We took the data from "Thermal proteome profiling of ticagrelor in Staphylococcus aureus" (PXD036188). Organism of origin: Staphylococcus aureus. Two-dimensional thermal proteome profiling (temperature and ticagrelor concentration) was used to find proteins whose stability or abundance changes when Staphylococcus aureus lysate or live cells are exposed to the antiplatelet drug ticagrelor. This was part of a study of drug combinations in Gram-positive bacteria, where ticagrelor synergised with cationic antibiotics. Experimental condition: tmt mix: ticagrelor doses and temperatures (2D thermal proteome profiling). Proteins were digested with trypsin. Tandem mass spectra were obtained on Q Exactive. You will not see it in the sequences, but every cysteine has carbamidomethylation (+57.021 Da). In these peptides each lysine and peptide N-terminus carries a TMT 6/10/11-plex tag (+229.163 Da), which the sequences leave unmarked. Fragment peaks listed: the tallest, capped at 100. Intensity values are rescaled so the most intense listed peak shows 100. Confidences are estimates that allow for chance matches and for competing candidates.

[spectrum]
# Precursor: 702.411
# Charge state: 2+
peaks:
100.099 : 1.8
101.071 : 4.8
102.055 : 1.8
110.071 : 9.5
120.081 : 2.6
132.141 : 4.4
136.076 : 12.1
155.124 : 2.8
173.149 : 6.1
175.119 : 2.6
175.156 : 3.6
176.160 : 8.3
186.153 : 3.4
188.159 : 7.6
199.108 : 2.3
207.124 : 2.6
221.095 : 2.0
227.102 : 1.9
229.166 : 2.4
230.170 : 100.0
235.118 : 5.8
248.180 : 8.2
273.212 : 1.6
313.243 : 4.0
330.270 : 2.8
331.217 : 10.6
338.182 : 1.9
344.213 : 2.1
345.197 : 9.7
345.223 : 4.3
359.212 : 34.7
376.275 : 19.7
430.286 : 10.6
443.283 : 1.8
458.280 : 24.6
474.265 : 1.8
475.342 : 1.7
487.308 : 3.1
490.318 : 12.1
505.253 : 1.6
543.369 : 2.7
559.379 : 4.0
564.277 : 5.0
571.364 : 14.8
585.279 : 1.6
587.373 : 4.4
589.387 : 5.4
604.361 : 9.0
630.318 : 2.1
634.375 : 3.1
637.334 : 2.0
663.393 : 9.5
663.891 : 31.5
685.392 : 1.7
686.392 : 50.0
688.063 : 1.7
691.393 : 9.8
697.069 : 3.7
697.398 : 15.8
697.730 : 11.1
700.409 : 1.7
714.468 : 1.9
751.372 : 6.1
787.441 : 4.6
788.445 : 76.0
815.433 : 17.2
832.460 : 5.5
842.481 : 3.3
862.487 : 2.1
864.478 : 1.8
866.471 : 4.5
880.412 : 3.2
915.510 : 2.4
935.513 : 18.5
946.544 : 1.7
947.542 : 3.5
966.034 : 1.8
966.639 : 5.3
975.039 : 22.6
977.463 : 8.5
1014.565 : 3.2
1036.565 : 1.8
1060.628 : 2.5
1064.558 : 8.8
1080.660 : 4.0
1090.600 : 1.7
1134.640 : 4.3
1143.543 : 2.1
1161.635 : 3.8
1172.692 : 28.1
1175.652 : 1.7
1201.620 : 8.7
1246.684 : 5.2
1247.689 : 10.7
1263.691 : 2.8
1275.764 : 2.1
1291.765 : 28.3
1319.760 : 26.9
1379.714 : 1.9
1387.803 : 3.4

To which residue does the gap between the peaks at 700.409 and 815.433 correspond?
The distance between the peaks is 115.024, which fits the residue mass of aspartate (D), 115.027.

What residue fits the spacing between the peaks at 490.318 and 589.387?
The residue matching the gap of 99.069 is valine (V), residue mass 99.068.

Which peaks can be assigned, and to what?
376.275  y1
490.318  y2
589.387  y3
946.544  y6
345.197  b1
458.280  b2
571.364  b3
700.409  b4
815.433  b5
430.286  a2
543.369  a3
787.441  a5
102.055  Imm-E
230.170  whole tag

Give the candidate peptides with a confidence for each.
DIIEDVNK - 0.99